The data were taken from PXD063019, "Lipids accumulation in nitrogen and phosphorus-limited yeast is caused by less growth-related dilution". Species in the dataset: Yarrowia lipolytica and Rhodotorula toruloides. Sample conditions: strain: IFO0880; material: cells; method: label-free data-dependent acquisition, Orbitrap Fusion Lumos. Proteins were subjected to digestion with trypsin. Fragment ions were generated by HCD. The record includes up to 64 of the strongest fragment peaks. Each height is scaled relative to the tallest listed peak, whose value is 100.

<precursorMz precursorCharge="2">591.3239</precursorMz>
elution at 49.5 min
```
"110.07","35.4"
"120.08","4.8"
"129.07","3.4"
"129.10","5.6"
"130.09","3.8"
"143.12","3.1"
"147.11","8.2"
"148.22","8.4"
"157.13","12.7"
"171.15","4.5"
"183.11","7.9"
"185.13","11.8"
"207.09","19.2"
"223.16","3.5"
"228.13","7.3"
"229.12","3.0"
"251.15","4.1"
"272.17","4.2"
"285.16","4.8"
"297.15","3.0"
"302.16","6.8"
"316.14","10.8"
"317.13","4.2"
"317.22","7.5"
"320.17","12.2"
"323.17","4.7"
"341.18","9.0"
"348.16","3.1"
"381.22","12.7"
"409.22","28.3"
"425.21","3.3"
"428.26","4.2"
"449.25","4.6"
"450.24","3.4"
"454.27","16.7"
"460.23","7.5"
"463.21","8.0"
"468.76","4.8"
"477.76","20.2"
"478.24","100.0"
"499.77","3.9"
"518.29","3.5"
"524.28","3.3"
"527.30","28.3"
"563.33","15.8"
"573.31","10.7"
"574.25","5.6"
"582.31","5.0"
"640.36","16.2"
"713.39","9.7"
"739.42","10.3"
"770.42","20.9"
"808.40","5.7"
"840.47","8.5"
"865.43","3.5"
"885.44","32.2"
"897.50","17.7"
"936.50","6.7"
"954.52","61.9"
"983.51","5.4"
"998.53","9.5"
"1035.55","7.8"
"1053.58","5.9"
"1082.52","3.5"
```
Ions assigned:
* 147.11 = y1 +K
* 317.22 = y3 +GI
* 454.27 = y4 +H
* 640.36 = y5 +W
* 739.42 = y6 +V
* 840.47 = y7 +T
* 897.50 = y8 +G
* 449.25 = y8++
* 954.52 = y9 +G
* 477.76 = y9++
* 1053.58 = y10 +V
* 527.30 = y10++
* 129.07 = b2 +GA
* 228.13 = b3 +V
* 285.16 = b4 +G
* 865.43 = b9
* 1035.55 = b11 +GI
* 129.10 = y1-H2O
* 130.09 = y1-NH3
* 936.50 = y9-H2O
* 468.76 = y9-H2O++
* 518.29 = y10-H2O++
* 425.21 = b6-H2O
* 524.28 = b7-H2O
* 582.31 = parent-H2O++
* 110.07 = immonium H
Rank 1: GAVGGTVWHGIK
Reliability: 99%
Modified residues: none
Elemental formula: C54H84N16O14
Mass error: -1.7 ppm
Share of listed intensity explained: 42%
Bond coverage: 9 of 11
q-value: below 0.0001
Source protein: Mitochondrial import inner membrane translocase subunit (AAT19DRAFT_13248, A0A061AW40)
Taxon: Rhodotorula toruloides
Neutral mass: 1180.633 Da
Specificity: one end was not made by the enzyme